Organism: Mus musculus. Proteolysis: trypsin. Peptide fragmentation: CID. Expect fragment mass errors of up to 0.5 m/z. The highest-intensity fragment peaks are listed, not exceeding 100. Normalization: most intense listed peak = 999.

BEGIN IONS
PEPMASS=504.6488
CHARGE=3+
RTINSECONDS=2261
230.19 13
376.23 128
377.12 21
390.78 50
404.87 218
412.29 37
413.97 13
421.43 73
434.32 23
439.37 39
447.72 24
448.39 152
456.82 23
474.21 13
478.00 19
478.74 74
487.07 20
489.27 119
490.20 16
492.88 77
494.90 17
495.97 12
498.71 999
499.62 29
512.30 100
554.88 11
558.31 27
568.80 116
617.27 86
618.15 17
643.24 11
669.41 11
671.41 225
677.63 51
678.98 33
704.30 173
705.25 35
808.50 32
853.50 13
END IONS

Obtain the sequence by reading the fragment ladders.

Precursor at m/z 504.6488 and 3+, hence neutral mass 1510.925 Da.

The y series is read from the C-terminus and starts from water plus a proton (19.018):
y1 376.23: +357.21 = K(+229.16)
y2 489.27: +113.04 = L/I
y3 617.27: +128.00 = Q
y4 704.30: +87.03 = S
The gap from the last y ion to the whole peptide (MH+) is 807.63, which corresponds to an unassigned stretch

We read the b series from the N-terminus, starting from a proton (1.007):
b 558.31: +557.30 = an unassigned stretch
b 671.41: +113.10 = L/I
b 808.50: +137.09 = H

That gives (557.30 Da)LHSQLK(tmt); these steps do not settle the rest. Mass does not tell L from I, so L stands for either.

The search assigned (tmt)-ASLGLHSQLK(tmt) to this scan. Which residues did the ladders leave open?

557.30 Da is (tmt)-ASLG, whose residues add up to 557.338.
Total: 1510.924 Da calculated, 1510.925 Da from the precursor.

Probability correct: 99%
Identified fragments: y1 at 376.23, y2 at 489.27, y3 at 617.27, y4 at 704.30, y5(2+) at 421.43, b4 at 558.31, b5 at 671.41, b6 at 808.50, b7(2+) at 448.39, b8(2+) at 512.30, b9(2+) at 568.80, y5-18(2+) at 412.29, b7-18(2+) at 439.37, b6(2+) or y9(3+) at 404.87, precursor-18(3+) at 498.71, y1 M+1 at 377.12, y2 M+1 at 490.20, y3 M+1 at 618.15, y4 M+1 at 705.25